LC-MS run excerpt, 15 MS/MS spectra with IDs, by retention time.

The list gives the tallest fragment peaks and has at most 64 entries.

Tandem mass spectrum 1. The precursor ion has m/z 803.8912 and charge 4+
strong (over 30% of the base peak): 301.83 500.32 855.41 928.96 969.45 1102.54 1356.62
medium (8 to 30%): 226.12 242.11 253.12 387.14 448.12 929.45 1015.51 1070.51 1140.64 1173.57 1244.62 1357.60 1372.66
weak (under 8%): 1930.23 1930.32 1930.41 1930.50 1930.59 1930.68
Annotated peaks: y20²⁺ = 928.96 | y10 = 1102.54 | y4 = 500.32 | b15 = 1356.62 | b10 = 969.45 | b9 = 855.41 | y11 = 1173.57 | y12 = 1244.62 | y9 = 1015.51 | y14 = 1372.66 | y30-H2O²⁺ = 1357.60 | b11 = 1070.51 | int PQ = 226.12
Proposed sequence: KPPASSSEANTGTGAPASAGTGAAASGSQENPQKK
Confidence in the match: 90%
Alternative assignments: none close
Mods: none; Formula: C130H214N42O53; Mass error: +0.5 ppm; Cleavages seen: 10 of 34; Stretches of unproven order: K1-A9, G12-A15, P16-T21, G22-A23, G27-N31, P32-K35

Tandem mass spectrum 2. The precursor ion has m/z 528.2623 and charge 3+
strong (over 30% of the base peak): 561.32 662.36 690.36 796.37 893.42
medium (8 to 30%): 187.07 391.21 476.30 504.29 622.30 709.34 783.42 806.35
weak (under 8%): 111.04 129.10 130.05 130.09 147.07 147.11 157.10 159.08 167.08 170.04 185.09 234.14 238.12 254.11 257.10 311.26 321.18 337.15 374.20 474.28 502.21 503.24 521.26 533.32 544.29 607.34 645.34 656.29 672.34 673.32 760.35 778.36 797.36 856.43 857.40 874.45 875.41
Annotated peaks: b6 = 690.36 | y9 = 893.42 | b5 = 561.32 | a6 = 662.36 | y8 = 796.37 | y7 = 709.34 | b4 = 504.29 | y6 = 622.30 | a4 = 476.30 | int GE = 187.07 | b3 = 391.21 | y5 = 521.26 | int PS-CO = 157.10 | int PS = 185.09 | y3 = 321.18 | y9-H2O = 875.41 | y1-H2O = 129.10 | y2 = 234.14 | y8-H2O = 778.36 | b6-NH3 = 673.32 | a5 = 533.32 | int PS-H2O = 167.08 | y1 = 147.11 | b8-H2O = 856.43 | y5-H2O = 503.24 | b6-H2O = 672.34 | b5-NH3 = 544.29 | y1-NH3 = 130.09 | int AS = 159.08 | b8 = 874.45 | int PSSTE = 502.21
Proposed sequence: RFSIGEPSSTEASSK
Confidence in the match: 99%
Alternative assignments: none close
Mods: none; Formula: C66H107N19O26; Mass error: +1.0 ppm; Cleavages seen: 11 of 14; Stretches of unproven order: R1-S3, E11-A12

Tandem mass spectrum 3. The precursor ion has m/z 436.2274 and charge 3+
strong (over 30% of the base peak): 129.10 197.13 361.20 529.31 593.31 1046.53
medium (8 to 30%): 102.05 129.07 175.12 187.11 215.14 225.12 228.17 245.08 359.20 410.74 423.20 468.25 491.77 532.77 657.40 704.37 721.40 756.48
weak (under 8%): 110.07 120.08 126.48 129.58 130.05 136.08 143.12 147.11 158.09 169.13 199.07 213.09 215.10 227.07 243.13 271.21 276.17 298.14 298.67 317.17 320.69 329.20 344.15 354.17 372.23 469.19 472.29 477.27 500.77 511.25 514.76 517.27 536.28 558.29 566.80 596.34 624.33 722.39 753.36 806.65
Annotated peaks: y5 = 593.31 | y5-CH4SO = 529.31 | y9-H2O = 1046.53 | y6²⁺ = 361.20 | a2 = 215.14 | y6 = 721.40 | y7²⁺ = 410.74 | y9²⁺ = 532.77 | int ED = 245.08 | y6-CH4SO = 657.40 | y3 = 423.20 | y8²⁺ = 468.25 | y6-NH3 = 704.37 | b2-H2O = 225.12 | int DV-CO = 187.11 | y1 = 175.12 | y3-CH4SO = 359.20 | int VK = 228.17 | int ED-H2O = 227.07 | y9-CH4SO²⁺ = 500.77 | y2 = 276.17 | y4 = 536.28 | y6-CH4SO²⁺ = 329.20 | b4-H2O = 469.19 | y4-CH4SO = 472.29 | b2 = 243.13 | b3-H2O = 354.17 | int DV = 215.10 | int EDV = 344.15 | y1-NH3 = 158.09 | y2-H2O²⁺ = 129.58
Proposed sequence: EIEDVKGIM(ox)TR
Confidence in the match: 99%
Alternative assignments: none close
Mods: oxidation on M9; Formula: C54H95N15O20S; Mass error: +0.4 ppm; Cleavages seen: 9 of 10; Stretches of unproven order: E1-I2

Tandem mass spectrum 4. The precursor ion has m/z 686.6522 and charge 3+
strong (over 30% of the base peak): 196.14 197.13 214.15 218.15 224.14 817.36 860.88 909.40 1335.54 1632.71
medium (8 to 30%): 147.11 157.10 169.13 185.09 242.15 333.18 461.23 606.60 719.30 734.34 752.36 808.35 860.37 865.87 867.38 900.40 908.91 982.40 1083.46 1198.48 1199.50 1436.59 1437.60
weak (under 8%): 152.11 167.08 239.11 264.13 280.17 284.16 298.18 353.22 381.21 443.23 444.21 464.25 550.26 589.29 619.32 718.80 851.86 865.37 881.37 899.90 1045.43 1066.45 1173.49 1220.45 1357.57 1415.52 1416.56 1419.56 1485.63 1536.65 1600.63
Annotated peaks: a2 = 214.15 | y14 = 1632.71 | int PV = 197.13 | y11 = 1335.54 | b2-H2O = 224.14 | y2 = 218.15 | y16²⁺ = 908.91 | y9 = 1083.46 | int PS-CO = 157.10 | y6 = 752.36 | b2 = 242.15 | y10 = 1198.48 | y12 isotope = 1437.60 | int PS = 185.09 | int PV-CO = 169.13 | y16-NH3²⁺ = 900.40 | y7 = 867.38 | y12 = 1436.59 | y15²⁺ = 860.37 | y3 = 333.18 | y8 = 982.40 | y4 = 461.23 | y14-NH3²⁺ = 808.35 | y1 = 147.11 | y6-H2O = 734.34 | int PSPV = 381.21 | y12²⁺ = 718.80 | int PS-H2O = 167.08 | y5 = 589.29 | y9-NH3 = 1066.45 | int TH = 239.11 | int PSPVTH = 619.32 | int LPS = 298.18 | y15-NH3²⁺ = 851.86 | y12-NH3 = 1419.56 | int SPV = 284.16 | y4-H2O = 443.23 | int LPS-H2O = 280.17 | y16-H2O²⁺ = 899.90 | y4-NH3 = 444.21
Proposed sequence: QLPSPVTHDTDDYQQDAK
Confidence in the match: 99%
Alternative assignments: none close
Mods: none; Formula: C87H132N24O34; Mass error: +0.5 ppm; Cleavages seen: 15 of 17; Stretches of unproven order: Q1-L2, P5-V6

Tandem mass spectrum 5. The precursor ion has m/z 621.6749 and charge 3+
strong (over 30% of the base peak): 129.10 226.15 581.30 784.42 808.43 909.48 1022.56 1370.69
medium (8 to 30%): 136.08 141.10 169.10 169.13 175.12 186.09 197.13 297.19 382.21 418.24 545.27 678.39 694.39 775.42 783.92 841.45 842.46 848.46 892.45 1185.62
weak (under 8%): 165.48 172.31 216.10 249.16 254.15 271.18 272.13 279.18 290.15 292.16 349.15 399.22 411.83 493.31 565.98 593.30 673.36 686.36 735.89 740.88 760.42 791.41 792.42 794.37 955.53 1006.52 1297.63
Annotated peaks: y7 = 909.48 | y4 = 581.30 | int PK = 226.15 | y6 = 808.43 | y8 = 1022.56 | y11 = 1370.69 | immonium Y = 136.08 | y1 = 175.12 | a2 = 141.10 | b7 = 678.39 | y9 = 1185.62 | b8 = 841.45 | b2 = 169.10 | y5 = 694.39 | y7-NH3 = 892.45 | int PV-CO = 169.13 | b3 = 297.19 | y13²⁺ = 783.92 | int PVGQY = 545.27 | y3 = 418.24 | int PVGQ = 382.21 | int PV = 197.13 | int GQ = 186.09 | y13-NH3²⁺ = 775.42 | y6-NH3 = 791.41 | int TN = 216.10 | int GQY = 349.15 | b3-H2O = 279.18 | b5 = 493.31 | int PVG = 254.15 | y2 = 290.15 | int YK = 292.16
Proposed sequence: APKPVGQYITNIYKDR
Confidence in the match: 99%
Alternative assignments: none close
Mods: none; Formula: C85H135N23O24; Mass error: -1.2 ppm; Cleavages seen: 12 of 15; Stretches of unproven order: A1-P2, P4-V5, G6-Q7

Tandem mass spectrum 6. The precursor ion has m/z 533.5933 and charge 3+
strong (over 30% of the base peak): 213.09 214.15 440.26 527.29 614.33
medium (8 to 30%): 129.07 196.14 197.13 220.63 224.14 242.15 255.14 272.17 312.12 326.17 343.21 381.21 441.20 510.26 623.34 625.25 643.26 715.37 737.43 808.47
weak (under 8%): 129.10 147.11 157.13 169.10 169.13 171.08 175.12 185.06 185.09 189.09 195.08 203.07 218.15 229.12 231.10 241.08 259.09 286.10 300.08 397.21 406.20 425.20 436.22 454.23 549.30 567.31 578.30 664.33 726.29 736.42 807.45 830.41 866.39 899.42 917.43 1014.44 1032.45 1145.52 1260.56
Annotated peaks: y4 = 440.26 | a2 = 214.15 | y6 = 614.33 | y5 = 527.29 | int PD = 213.09 | int PDLD = 441.20 | int PDLDSD = 643.26 | y7 = 715.37 | y2-NH3 = 255.14 | y5-NH3 = 510.26 | y2 = 272.17 | b2 = 242.15 | y3 = 343.21 | y4²⁺ = 220.63 | int IPD = 326.17 | b2-H2O = 224.14 | int SP = 185.09 | y9 = 917.43 | y8 = 830.41 | y9-H2O = 899.42 | b6-H2O = 664.33 | int DS = 203.07 | y10-H2O = 1014.44 | b5 = 567.31 | y1 = 175.12 | b4-H2O = 436.22 | b5-H2O = 549.30 | y10 = 1032.45 | int DL = 229.12 | b8-H2O = 866.39 | b4 = 454.23 | int TS = 189.09 | int PA = 169.10 | int TS-H2O = 171.08 | int DS-H2O = 185.06 | y12 = 1260.56
Proposed sequence: QIPDLDSDTSSPAPR
Confidence in the match: 99%
Alternative assignments: none close
Mods: none; Formula: C66H107N19O27; Mass error: -0.2 ppm; Cleavages seen: 13 of 14; Stretches of unproven order: Q1-I2

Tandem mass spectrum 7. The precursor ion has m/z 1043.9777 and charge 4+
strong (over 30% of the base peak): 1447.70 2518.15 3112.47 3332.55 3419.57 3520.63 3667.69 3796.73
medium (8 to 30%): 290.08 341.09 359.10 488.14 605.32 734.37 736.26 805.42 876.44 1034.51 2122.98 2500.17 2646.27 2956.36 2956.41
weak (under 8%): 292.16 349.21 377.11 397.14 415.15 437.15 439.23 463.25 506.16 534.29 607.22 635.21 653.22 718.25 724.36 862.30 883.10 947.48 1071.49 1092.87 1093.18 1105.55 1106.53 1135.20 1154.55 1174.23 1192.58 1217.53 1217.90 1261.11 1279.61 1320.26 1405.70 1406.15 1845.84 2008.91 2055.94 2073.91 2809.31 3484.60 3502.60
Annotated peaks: y26 = 2518.15 | y35 = 3520.63 | y36 = 3667.69 | y34 = 3419.57 | y16 = 1447.70 | y33 = 3332.55 | y37 = 3796.73 | y31 = 3112.47 | b4-H2O = 488.14 | b3-H2O = 359.10 | y27 = 2646.27 | y29 = 2956.41 | int C(cam)E = 290.08 | y26-H2O = 2500.17 | b6-H2O = 736.26 | y8 = 805.42 | y9 = 876.44 | y22 = 2122.98 | y6 = 605.32 | y11 = 1034.51 | y7 = 734.37 | b3 = 377.11 | int C(cam)EF = 437.15 | b5-H2O = 635.21 | y5 = 534.29 | b4 = 506.16 | y10 = 947.48 | y35-H2O = 3502.60 | y14 = 1279.61 | y21 = 2008.91 | int YK = 292.16 | y28 = 2809.31 | y20 = 1845.84 | y16²⁺ = 724.36 | y35³⁺ = 1174.23 | y4 = 463.25 | y12 = 1105.55 | y13 = 1192.58 | int FYK = 439.23 | y3 = 349.21 | b5 = 653.22
Proposed sequence: ESC(cam)EFTSGYGVFYKPNALNYSSSHPASSASAAAEAANTTK
Confidence in the match: 99%
Alternative assignments: none close
Mods: carbamidomethylation on C3; Formula: C180H266N48O65S; Mass error: +2.7 ppm; Cleavages seen: 26 of 39; Stretches of unproven order: E1-C3, G8-Y9, G10-V11, P15-L18, S21-H24, P25-A26, T38-K40

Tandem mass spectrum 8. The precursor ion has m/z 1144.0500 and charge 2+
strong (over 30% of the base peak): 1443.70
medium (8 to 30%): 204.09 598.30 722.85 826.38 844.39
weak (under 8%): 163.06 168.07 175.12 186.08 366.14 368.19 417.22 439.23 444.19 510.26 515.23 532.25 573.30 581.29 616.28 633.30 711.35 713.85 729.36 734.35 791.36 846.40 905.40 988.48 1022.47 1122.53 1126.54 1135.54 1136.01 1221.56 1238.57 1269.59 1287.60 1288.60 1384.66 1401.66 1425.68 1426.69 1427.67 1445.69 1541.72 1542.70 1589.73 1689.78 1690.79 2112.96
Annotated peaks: y11 = 1443.70 | b9 = 844.39 | y4 = 598.30 | b9-H2O = 826.38 | parent-NH3²⁺ = 1135.54 | y11-NH3 = 1426.69 | y11-H2O = 1425.68 | y1 = 175.12 | int MATL = 417.22 | b6 = 515.23 | b19 = 2112.96 | b8-H2O = 711.35 | b7 = 616.28 | b13-H2O = 1238.57 | b8 = 729.36 | b16 isotope = 1690.79 | b5 = 444.19 | b16 = 1689.78
Proposed sequence: GPTGMATLDPSDLNYRPYYR
Confidence in the match: 90%
Alternative assignments: none close
Mods: none; Formula: C101H151N27O32S; Mass error: +5.0 ppm; Cleavages seen: 7 of 19; Stretches of unproven order: G1-M5, P10-R16, P17-Y19

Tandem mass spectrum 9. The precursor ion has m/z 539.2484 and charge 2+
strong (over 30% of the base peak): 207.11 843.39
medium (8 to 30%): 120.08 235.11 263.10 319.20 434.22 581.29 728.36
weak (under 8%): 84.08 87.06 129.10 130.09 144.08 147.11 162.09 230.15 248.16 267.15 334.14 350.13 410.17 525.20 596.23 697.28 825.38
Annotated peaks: a2 = 207.11 | y7 = 843.39 | b2 = 235.11 | immonium F = 120.08 | y6 = 728.36 | int FD = 263.10 | y5 = 581.29 | y4 = 434.22 | y3 = 319.20 | b3 = 350.13 | y2 = 248.16 | y7-H2O = 825.38 | int DFFD = 525.20 | int FDF = 410.17 | y1 = 147.11 | int FDA = 334.14 | y1-H2O = 129.10 | y1-NH3 = 130.09 | y2-H2O = 230.15 | immonium K-NH3 = 84.08
Proposed sequence: SFDFFDATK
Confidence in the match: 99%
Alternative assignments: none close
Mods: none; Formula: C51H68N10O16; Mass error: +0.7 ppm; Cleavages seen: 7 of 8; Stretches of unproven order: S1-F2

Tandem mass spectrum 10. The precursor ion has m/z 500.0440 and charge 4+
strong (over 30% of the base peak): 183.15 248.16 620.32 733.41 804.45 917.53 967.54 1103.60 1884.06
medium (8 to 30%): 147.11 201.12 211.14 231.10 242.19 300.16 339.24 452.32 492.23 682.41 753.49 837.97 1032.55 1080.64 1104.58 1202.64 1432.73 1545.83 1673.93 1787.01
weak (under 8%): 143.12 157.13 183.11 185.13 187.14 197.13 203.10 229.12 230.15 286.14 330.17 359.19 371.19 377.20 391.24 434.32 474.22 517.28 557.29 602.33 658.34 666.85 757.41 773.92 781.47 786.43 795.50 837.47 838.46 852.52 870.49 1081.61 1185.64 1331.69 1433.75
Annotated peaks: y17 = 1884.06 | y7 = 804.45 | y10 = 1103.60 | y6 = 733.41 | y8 = 917.53 | a2 = 183.15 | y5 = 620.32 | y2 = 248.16 | y9 = 1032.55 | y14 = 1545.83 | y4 = 492.23 | b2 = 211.14 | int EV-CO = 201.12 | y15 = 1673.93 | b10 = 1080.64 | y1 = 147.11 | int TE = 231.10 | b4 = 452.32 | int LK = 242.19 | int PLK = 339.24 | y16 = 1787.01 | int EVA = 300.16 | int PLKITE = 682.41 | y15²⁺ = 837.47 | y3-H2O = 359.19 | int VAD = 286.14 | int IA = 185.13 | y7-H2O = 786.43 | y2-H2O = 230.15 | int EV = 229.12 | y3 = 377.20 | int TE-CO = 203.10 | int IA-CO = 157.13 | y11-NH3 = 1185.64 | int ADIA = 371.19 | b7 = 795.50 | y12 = 1331.69 | int TEV = 330.17 | b4-H2O = 434.32 | y4-H2O = 474.22
Proposed sequence: LPLKITEVADIALKDETK
Confidence in the match: 99%
Alternative assignments: none close
Mods: none; Formula: C90H157N21O29; Mass error: +0.6 ppm; Cleavages seen: 16 of 17; Stretches of unproven order: I5-T6

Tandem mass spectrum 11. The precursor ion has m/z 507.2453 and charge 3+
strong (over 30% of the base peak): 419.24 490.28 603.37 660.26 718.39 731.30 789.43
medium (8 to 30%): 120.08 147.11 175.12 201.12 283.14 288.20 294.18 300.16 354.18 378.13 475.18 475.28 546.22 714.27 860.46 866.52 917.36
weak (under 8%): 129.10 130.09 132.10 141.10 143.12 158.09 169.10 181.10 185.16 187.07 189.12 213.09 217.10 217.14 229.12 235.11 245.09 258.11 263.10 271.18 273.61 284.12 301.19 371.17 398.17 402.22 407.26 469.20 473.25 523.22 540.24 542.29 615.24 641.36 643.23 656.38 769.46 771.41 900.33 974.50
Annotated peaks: y6 = 718.39 | y4 = 490.28 | y5 = 603.37 | y3 = 419.24 | b6 = 660.26 | b7 = 731.30 | y7 = 789.43 | immonium F = 120.08 | y1 = 175.12 | int PAN = 283.14 | b5 = 546.22 | b4 = 475.18 | b7-NH3 = 714.27 | y8 = 860.46 | b3 = 378.13 | b9 = 917.36 | int DL-CO = 201.12 | y2 = 288.20 | int PANA = 354.18 | int ADL = 300.16 | y2-NH3 = 271.18 | int PANAAD = 540.24 | b2 = 263.10 | b6-NH3 = 643.23 | y3-NH3 = 402.22 | int PA = 169.10 | a2 = 235.11 | y9 = 974.50 | int DPA = 284.12 | y1-NH3 = 158.09 | int DL = 229.12 | b2-H2O = 245.09 | b9-NH3 = 900.33 | int AAD = 258.11 | int AD = 187.07 | int DPAN = 398.17 | y7-H2O = 771.41 | y4-NH3 = 473.25 | int DP = 213.09 | int PA-CO = 141.10
Proposed sequence: FDDPANAADLAMIR
Confidence in the match: 99%
Alternative assignments: none close
Mods: none; Formula: C65H102N18O22S; Mass error: +0.3 ppm; Cleavages seen: 12 of 13; Stretches of unproven order: F1-D2

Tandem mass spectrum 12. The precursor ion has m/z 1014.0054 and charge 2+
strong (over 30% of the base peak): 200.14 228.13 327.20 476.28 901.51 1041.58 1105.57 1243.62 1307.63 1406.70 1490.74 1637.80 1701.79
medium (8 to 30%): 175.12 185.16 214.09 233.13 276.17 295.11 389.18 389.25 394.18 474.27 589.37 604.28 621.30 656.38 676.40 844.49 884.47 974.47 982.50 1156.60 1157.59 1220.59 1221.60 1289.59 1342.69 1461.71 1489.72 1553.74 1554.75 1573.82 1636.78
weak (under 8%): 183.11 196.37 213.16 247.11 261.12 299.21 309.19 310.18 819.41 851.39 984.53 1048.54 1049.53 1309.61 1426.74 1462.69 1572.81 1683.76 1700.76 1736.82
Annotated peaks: y13 = 1307.63 | y9 = 901.51 | b3 = 327.20 | y13-CH4SO = 1243.62 | b2 = 228.13 | y4 = 476.28 | a2 = 200.14 | y14 = 1406.70 | y11 = 1105.57 | y14-CH4SO = 1342.69 | int VFM(ox) = 394.18 | int FM(ox) = 295.11 | y6 = 676.40 | y12 isotope = 1221.60 | y8 = 844.49 | y2 = 276.17 | y5 = 589.37 | y1 = 175.12 | int LV-CO = 185.16 | y12 = 1220.59 | b5 = 621.30 | y15 isotope = 1554.75 | b5-NH3 = 604.28 | y3 = 389.25 | y15 = 1553.74 | y12-CH4SO = 1156.60 | b4 = 474.27 | b6-CH4SO = 656.38 | y9-NH3 = 884.47 | a3 = 299.21 | int LV = 213.16 | b3-H2O = 309.19 | y10 = 1048.54 | y16-NH3 = 1683.76 | int M(ox)V = 247.11 | b3-NH3 = 310.18
Proposed sequence: NLVFM(ox)VSDGM(ox)GPASLSLTR
Confidence in the match: 99%
Alternative assignments: none close
Mods: oxidation on M5 and oxidation on M10; Formula: C86H143N23O29S2; Mass error: +4.9 ppm; Cleavages seen: 16 of 18; Stretches of unproven order: N1-L2, P12-A13

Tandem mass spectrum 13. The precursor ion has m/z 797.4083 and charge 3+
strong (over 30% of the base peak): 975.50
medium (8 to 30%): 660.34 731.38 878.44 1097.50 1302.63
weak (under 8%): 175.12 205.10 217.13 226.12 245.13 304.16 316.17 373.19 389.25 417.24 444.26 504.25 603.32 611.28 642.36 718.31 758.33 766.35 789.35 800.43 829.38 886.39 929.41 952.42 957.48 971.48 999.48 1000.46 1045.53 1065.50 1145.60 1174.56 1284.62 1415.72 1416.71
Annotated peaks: y10 = 975.50 | y8 = 731.38 | b14 = 1302.63 | y7 = 660.34 | y9 = 878.44 | int PF-CO = 217.13 | y5 = 504.25 | b3 = 304.16 | int PF = 245.13 | int PFA = 316.17 | b12 = 1174.56 | b14-H2O = 1284.62 | y12 = 1145.60 | y15 = 1416.71 | b11 = 1045.53 | b10-NH3 = 957.48 | y6 = 603.32 | b15 = 1415.72 | int PFAG = 373.19 | int PQ = 226.12 | b8 = 800.43 | b2 = 205.10 | y1 = 175.12 | b6 = 642.36
Proposed sequence: FGVLPQSASSAEAGIPFAGVSGGQR
Confidence in the match: 99%
Alternative assignments: none close
Mods: none; Formula: C105H164N30O34; Mass error: +0.2 ppm; Cleavages seen: 16 of 24; Stretches of unproven order: F1-G2, L4-Q6, S7-A8, S21-Q24

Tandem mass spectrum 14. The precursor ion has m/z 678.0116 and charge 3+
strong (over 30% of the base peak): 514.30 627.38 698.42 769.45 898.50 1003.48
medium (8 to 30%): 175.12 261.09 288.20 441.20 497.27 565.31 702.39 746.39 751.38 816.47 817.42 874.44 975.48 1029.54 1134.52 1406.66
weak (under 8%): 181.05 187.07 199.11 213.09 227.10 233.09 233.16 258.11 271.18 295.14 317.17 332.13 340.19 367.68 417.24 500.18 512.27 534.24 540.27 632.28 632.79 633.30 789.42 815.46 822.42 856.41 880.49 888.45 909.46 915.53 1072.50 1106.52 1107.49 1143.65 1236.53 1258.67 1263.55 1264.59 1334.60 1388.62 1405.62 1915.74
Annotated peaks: b9 = 1003.48 | y4 = 514.30 | y7 = 769.45 | y6 = 698.42 | y8 = 898.50 | y5 = 627.38 | b7 = 817.42 | y2 = 288.20 | b6 = 746.39 | b8 = 874.44 | a9 = 975.48 | y9 = 1029.54 | b10 = 1134.52 | int EM = 261.09 | y1 = 175.12 | y4-NH3 = 497.27 | int GE = 187.07 | b5 = 633.30 | int MEA = 332.13 | b13 = 1405.62 | int PE = 227.10 | b11 = 1263.55 | int EM-CO = 233.09 | int AGE = 258.11 | y8-H2O = 880.49 | a7 = 789.42 | b13-NH3 = 1388.62 | int PE-CO = 199.11 | int LPE = 340.19 | b12 = 1334.60 | y3 = 417.24 | b11²⁺ = 632.28 | y2-NH3 = 271.18
Proposed sequence: DFRDVLAGEMEAALPELR
Confidence in the match: 99%
Alternative assignments: none close
Mods: none; Formula: C88H142N24O29S; Mass error: +1.7 ppm; Cleavages seen: 13 of 17; Stretches of unproven order: D1-V5

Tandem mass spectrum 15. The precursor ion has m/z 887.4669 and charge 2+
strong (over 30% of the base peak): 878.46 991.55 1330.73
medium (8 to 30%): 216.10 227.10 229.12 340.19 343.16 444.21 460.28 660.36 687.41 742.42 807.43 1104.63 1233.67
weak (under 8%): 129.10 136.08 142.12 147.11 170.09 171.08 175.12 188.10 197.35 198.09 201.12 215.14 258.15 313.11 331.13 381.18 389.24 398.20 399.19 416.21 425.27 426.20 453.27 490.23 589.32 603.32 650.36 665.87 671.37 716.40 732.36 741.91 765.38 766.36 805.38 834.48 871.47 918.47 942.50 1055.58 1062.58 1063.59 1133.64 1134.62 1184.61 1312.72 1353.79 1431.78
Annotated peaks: y12 = 1330.73 | y8 = 878.46 | y9 = 991.55 | y7 = 807.43 | y10 = 1104.63 | y6 = 660.36 | int PEL = 340.19 | b4 = 444.21 | b2 = 229.12 | b3 = 343.16 | y11 = 1233.67 | int PE = 227.10 | int NT = 216.10 | y4 = 460.28 | b4-H2O = 426.20 | y12²⁺ = 665.87 | y5 = 589.32 | int PELI = 453.27 | int NT-CO = 188.10 | a4 = 416.21 | int PELIAF = 671.37 | b7-NH3 = 766.36 | b7-H2O = 765.38 | y1-H2O = 129.10 | y3 = 389.24 | a2 = 201.12 | y2-H2O = 258.15 | y13 = 1431.78 | int DNT = 331.13 | y1 = 147.11 | y13²⁺ = 716.40 | y12-H2O = 1312.72 | int NT-H2O = 198.09 | int DNT-H2O = 313.11
Proposed sequence: LDNTPELIAFAEALEK
Confidence in the match: 99%
Alternative assignments: none close
Mods: none; Formula: C80H128N18O27; Mass error: -0.2 ppm; Cleavages seen: 13 of 15; Stretches of unproven order: L1-D2, L14-E15

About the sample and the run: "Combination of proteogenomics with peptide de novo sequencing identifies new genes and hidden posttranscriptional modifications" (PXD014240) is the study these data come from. This sample is of Sordaria macrospora origin. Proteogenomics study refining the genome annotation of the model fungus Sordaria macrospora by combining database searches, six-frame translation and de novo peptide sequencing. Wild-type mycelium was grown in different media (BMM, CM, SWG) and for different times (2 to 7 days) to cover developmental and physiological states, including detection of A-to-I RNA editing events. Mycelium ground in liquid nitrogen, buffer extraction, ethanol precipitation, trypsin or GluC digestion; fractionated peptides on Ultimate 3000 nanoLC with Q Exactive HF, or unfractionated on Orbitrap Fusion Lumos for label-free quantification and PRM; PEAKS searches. Protease: trypsin.